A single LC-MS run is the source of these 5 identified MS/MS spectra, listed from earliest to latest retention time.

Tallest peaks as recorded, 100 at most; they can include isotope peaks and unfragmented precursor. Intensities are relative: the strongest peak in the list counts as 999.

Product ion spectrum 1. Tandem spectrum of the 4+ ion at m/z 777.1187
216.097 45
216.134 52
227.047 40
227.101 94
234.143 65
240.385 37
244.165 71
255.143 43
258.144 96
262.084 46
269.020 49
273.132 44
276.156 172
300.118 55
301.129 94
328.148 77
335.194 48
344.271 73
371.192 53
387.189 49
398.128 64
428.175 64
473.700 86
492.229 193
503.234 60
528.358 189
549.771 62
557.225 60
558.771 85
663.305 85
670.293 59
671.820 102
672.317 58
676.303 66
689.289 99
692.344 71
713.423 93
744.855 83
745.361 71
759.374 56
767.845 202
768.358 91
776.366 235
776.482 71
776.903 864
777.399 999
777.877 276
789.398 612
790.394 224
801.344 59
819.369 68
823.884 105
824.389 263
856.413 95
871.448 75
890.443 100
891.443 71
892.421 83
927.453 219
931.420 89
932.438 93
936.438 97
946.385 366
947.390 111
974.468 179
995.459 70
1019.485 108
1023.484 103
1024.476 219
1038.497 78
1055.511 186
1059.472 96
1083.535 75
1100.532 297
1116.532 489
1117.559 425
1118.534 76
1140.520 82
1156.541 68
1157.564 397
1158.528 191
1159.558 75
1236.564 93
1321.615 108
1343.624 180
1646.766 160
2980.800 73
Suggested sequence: KTC[+57.0215]PSDQEIVYHWESKPETPSLSEEK isolated at M+1 (99%)
Chemical formula: C135H206N34O48S
Share of listed intensity explained: 36%
Bonds covered: 13 of 25
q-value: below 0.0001
Protein's organism: Mytilus edulis
Stretches of unproven order: K1-D6, Q7-E8, W13-K16, S21-L22, S23-E24, E25-K26
Peak identities: y2-18 (258.144), y2 (276.156), int PSD (300.118), int PET (328.148), int QEI (371.192), y3-18 (387.189), int PSDQ (428.175), b8^2 (473.700), y4 (492.229), y10-18^2 (549.771), y10^2 (558.771), b6 (689.289), y6 (692.344), y7 (789.398), y7 iso1 (790.394), y14^2 (823.884), y14^2 iso1 (824.389), y8 (890.443), y8 iso1 (891.443), y15^2 (892.421), b8 (946.385), b8 iso1 (947.390), y9 (1019.485), y17^2 (1023.484), b9 (1059.472), y10 (1116.532), b10-18 (1140.520), b10 (1158.528), b11 (1321.615), y14 (1646.766)

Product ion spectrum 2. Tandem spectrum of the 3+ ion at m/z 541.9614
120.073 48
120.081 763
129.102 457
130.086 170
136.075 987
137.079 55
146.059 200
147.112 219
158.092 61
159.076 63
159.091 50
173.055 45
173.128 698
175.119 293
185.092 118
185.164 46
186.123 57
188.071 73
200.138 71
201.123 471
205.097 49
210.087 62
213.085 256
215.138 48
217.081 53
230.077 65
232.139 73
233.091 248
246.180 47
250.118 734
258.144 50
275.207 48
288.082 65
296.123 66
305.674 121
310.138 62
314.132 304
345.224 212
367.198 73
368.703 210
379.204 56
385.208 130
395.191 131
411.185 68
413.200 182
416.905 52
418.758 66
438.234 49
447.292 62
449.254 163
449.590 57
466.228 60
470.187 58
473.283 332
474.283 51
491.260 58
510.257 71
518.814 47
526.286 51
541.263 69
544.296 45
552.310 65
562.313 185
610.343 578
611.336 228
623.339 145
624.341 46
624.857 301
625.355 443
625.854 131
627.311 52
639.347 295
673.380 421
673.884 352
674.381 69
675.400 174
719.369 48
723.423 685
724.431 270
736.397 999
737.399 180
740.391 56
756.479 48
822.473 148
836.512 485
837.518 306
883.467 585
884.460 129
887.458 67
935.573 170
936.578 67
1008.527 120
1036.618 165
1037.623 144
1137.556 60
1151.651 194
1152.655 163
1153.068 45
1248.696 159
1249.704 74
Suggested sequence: NYPPDTVILHQIGR isolated at M+1 (99%)
Chemical formula: C73H115N21O21
Share of listed intensity explained: 51%
Bonds covered: 12 of 13
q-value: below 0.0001
Stretches of unproven order: N1-Y2
Peak identities: Imm-Y (136.075), Imm-Y iso1 (137.079), y1-17 (158.092), y1 (175.119), y2 (232.139), a2 (250.118), int PDT-18 (296.123), y5^2 (305.674), int PPD (310.138), int PDT (314.132), y3 (345.224), int PPDT (411.185), int PDTV (413.200), y11^3 (416.905), y7^2 (418.758), y12^3 (449.254), y12^3 iso1 (449.590), y4 (473.283), y4 iso1 (474.283), int PPDTV (510.257), y9^2 (518.814), int PDTVI (526.286), y5 (610.343), int PPDTVI (623.339), int PPDTVI iso1 (624.341), y11^2 (624.857), y11^2 iso1 (625.355), y11^2 iso2 (625.854), y12^2 (673.380), y12^2 iso1 (673.884), y12^2 iso2 (674.381), y6 (723.423), y6 iso1 (724.431), y7 (836.512), y7 iso1 (837.518), y8 (935.573), y8 iso1 (936.578), y9 (1036.618), y9 iso1 (1037.623), y10 (1151.651), y10 iso1 (1152.655), y11 (1248.696), y11 iso1 (1249.704)

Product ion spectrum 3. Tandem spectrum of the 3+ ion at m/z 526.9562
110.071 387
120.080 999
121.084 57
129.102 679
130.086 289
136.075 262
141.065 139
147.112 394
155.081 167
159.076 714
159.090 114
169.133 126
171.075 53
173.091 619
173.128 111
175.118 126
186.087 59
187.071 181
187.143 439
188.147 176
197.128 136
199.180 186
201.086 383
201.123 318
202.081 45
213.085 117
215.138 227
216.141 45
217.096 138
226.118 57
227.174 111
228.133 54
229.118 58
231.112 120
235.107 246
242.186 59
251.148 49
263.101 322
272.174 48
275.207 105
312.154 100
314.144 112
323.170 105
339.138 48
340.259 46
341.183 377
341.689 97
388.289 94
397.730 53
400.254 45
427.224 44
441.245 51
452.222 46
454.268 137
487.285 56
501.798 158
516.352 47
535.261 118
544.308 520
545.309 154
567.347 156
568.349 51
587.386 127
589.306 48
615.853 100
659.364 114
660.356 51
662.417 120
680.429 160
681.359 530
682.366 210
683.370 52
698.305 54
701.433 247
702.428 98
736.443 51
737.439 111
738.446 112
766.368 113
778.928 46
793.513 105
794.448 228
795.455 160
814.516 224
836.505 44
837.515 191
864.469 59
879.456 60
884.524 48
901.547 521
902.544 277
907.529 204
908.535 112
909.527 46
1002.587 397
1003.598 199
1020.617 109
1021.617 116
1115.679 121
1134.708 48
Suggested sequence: AEFDLTSLNAQLKK isolated at M+1 (99%)
Chemical formula: C70H116N18O23
Share of listed intensity explained: 36%
Bonds covered: 12 of 13
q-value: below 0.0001
Protein's organism: Mytilus edulis
Stretches of unproven order: A1-E2
Peak identities: Imm-F (120.080), Imm-F iso1 (121.084), y1-18 (129.102), y1-17 (130.086), y1 (147.112), a2 (173.091), b2 (201.086), y2 (275.207), int NAQ (314.144), y3 (388.289), y9^2 (501.798), y4 (516.352), y5 (587.386), y11^2 (615.853), y6 (701.433), y7 (814.516), y8-17 (884.524), y8 (901.547), y8 iso1 (902.544), y9 (1002.587), y9 iso1 (1003.598), y10 (1115.679)

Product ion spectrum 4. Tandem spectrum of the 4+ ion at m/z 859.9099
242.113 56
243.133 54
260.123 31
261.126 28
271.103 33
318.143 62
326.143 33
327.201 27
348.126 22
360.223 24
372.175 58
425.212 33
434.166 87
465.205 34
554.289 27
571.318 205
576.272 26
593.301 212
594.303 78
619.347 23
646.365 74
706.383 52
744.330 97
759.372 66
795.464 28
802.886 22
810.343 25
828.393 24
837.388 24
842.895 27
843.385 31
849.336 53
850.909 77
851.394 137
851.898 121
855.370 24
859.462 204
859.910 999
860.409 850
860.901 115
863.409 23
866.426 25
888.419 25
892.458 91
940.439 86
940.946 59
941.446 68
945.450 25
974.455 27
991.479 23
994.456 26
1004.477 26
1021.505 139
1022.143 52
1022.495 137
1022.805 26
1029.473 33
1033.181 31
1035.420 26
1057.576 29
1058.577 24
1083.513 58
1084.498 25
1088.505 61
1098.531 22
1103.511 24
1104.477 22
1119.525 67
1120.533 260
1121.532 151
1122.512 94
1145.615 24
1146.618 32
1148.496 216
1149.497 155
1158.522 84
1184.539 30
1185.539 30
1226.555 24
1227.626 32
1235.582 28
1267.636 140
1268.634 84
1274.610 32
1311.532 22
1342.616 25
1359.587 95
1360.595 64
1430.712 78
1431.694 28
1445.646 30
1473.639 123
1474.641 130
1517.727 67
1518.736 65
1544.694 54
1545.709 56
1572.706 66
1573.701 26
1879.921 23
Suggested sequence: TGTLTEDGLDMHSVVPVENDNLDKEYTDLSK isolated at M+1 (90%)
Chemical formula: C145H231N37O57S
Share of listed intensity explained: 6%
Bonds covered: 4 of 30
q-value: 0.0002
Protein's organism: Mytilus edulis
Stretches of unproven order: T1-T3, L4-L9, D10-V15, P16-L22, D23-K31
Peak identities: b3-18 (242.113), b3 (260.123), y7-18 (837.388), b9 (888.419), y16^2 (940.439), y16^2 iso1 (940.946), y16^2 iso2 (941.446), y9 (1098.531), b21-17^2 (1104.477), y22^2 (1274.610), y16 (1879.921)

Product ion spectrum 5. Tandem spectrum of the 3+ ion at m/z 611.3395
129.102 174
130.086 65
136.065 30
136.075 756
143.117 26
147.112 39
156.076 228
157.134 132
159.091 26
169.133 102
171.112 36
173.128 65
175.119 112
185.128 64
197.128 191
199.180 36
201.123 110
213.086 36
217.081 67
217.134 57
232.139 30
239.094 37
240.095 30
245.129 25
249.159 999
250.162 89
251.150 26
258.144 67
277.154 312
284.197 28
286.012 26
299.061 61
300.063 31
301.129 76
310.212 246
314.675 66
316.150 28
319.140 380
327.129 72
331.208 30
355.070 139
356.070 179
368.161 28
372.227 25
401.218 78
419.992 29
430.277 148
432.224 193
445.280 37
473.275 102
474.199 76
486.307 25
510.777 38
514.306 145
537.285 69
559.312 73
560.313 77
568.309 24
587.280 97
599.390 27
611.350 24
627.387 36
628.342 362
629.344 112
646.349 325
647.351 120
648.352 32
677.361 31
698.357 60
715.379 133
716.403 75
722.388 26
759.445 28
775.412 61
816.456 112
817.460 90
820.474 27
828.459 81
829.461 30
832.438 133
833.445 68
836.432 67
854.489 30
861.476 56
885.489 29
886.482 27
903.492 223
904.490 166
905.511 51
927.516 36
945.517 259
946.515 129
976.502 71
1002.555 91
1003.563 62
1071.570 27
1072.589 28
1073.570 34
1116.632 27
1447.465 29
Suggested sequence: KLPDNFLVSGLSEVVGR isolated at M+2 (90%)
Chemical formula: C82H136N22O25
Share of listed intensity explained: 30%
Bonds covered: 12 of 16
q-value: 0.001
Stretches of unproven order: K1-N5
Peak identities: y1 (175.119), y2 (232.139), int SGL (258.144), y6-18^2 (314.675), int SEV (316.150), int PDN (327.129), y3 (331.208), y4 (430.277), int PDNF (474.199), y5 (559.312), y5 iso1 (560.313), b5 (568.309), int PDNFL (587.280), y6-18 (628.342), y6-18 iso1 (629.344), y6 (646.349), y6 iso1 (647.351), y6 iso2 (648.352), b6-17 (698.357), b6 (715.379), y7 (759.445), y8 (816.456), y8 iso1 (817.460), b7 (828.459), b7 iso1 (829.461), y9-18 (885.489), y9 (903.492), y9 iso1 (904.490), b8 (927.516), y10 (1002.555), y10 iso1 (1003.563), b10 (1071.570)

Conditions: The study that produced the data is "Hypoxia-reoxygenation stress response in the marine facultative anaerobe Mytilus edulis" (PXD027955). Derived from Mytilus edulis. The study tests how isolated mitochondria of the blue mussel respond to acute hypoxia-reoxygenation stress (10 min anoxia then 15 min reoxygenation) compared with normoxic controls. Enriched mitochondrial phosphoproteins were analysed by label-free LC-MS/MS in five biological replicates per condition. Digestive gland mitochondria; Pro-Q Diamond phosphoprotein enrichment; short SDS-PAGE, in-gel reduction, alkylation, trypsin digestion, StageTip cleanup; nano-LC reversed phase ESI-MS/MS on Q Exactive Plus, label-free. Experimental condition: material: digestive gland mitochondria; extract: phosphoprotein enrichment; treatment: hypoxia-reoxygenation (10 min anoxia, 15 min reoxygenation). Protease used: trypsin.